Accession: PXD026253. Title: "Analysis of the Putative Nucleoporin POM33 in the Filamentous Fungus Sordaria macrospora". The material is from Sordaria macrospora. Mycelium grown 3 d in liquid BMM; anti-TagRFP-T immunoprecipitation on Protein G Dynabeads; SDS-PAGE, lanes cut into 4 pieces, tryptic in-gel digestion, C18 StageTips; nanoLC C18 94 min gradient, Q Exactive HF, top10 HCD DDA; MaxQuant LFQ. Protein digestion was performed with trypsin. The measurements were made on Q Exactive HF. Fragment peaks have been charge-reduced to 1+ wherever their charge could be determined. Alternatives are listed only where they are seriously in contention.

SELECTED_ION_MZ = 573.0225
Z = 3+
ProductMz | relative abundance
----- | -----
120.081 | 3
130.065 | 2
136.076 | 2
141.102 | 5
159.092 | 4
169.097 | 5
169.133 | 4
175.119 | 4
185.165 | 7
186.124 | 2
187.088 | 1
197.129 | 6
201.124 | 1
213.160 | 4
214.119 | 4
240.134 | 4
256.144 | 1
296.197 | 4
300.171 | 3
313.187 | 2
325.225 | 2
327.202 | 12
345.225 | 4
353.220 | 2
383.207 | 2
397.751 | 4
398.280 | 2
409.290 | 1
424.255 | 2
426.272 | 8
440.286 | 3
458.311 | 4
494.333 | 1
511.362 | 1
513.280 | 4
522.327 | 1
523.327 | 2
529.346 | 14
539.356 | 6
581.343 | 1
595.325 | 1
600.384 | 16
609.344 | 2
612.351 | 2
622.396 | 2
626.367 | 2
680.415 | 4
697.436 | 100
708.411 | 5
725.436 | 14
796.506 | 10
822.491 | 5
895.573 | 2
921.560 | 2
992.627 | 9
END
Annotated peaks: 175.119 [y1 +R], 345.225 [y3 +AV], 458.311 [y4 +I], 529.346 [y5 +A], 600.384 [y6 +A], 697.436 [y7 +P], 796.506 [y8 +V], 895.573 [y9 +V], 992.627 [y10 +P], 213.160 [b2 +LV], 327.202 [b3 +N], 426.272 [b4 +V], 539.356 [b5 +L], 725.436 [b6 +W], 822.491 [b7 +P], 921.560 [b8 +V], 680.415 [y7-NH3], 581.343 [y11-NH3^2+], 522.327 [b5-NH3], 708.411 [b6-NH3], 185.165 [a2], 398.280 [a4], 511.362 [a5], 141.102 [int. PA-CO], 169.097 [int. PA], 169.133 [int. PV-CO], 186.124 [int. VN-CO], 197.129 [int. PV], 214.119 [int. VN], 240.134 [int. PAA], 296.197 [int. PVV], 300.171 [int. LW], 313.187 [int. VNV], 353.220 [int. PAAI], 383.207 [int. WPV], 424.255 [int. PAAIA], 513.280 [int. NVLW], 523.327 [int. PAAIAV], 159.092 [W immonium]
Proposed sequence: LVNVLWPVVPAAIAVR
Certainty: 0.99
Intensity explained: 91%; Backbone bonds with an ion: 13 of 15; Organism: Sordaria macrospora; Observed mass: 1716.046 Da; Residues whose order the peaks leave open: L1-V2, A14-V15